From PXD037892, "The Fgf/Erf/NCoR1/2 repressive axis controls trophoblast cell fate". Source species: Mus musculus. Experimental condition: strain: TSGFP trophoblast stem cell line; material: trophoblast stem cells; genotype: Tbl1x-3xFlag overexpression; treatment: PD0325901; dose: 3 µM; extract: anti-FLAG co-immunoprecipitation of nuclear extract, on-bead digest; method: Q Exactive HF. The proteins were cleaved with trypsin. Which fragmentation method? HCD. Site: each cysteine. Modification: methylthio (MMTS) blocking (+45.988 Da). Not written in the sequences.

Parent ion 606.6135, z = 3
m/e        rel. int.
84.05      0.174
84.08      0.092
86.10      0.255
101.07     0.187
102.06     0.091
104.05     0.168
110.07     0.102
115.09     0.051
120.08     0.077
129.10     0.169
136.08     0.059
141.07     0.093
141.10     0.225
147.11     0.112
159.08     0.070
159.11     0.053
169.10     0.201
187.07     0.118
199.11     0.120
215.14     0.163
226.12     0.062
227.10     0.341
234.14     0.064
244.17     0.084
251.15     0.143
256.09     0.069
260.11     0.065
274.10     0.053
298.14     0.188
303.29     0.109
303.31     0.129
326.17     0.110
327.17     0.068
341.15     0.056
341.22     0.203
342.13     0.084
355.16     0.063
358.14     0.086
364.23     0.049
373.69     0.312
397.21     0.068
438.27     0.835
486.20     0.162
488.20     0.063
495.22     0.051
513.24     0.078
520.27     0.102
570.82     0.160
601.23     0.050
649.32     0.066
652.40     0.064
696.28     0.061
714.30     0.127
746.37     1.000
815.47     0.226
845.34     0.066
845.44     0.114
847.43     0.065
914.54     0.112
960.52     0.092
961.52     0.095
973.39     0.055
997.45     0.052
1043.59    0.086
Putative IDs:
  ADSVDPEMQVPENTASK 99%
Protein: Nuclear receptor corepressor 1 (Ncor1, Q60974)
Labelled peaks: y7 at 746.37, y7(2+) at 373.69, immonium Q at 101.07, immonium E-H2O at 84.05, y1-H2O at 129.10, immonium M at 104.05, int(PEMQ) at 486.20, b7 at 714.30, b2 at 187.07, y8 at 845.44, y1 at 147.11, int(VPE) at 326.17, y5 at 520.27, immonium K-NH3 at 84.08, immonium E at 102.06, int(PEM) at 358.14, int(DPE) at 342.13, a2 at 159.08, b3-H2O at 256.09, b8 at 845.34, y6 at 649.32, y2 at 234.14, b4-H2O at 355.16, b5 at 488.20, b7-H2O at 696.28, int(PEN) at 341.15, b9 at 973.39, b3 at 274.10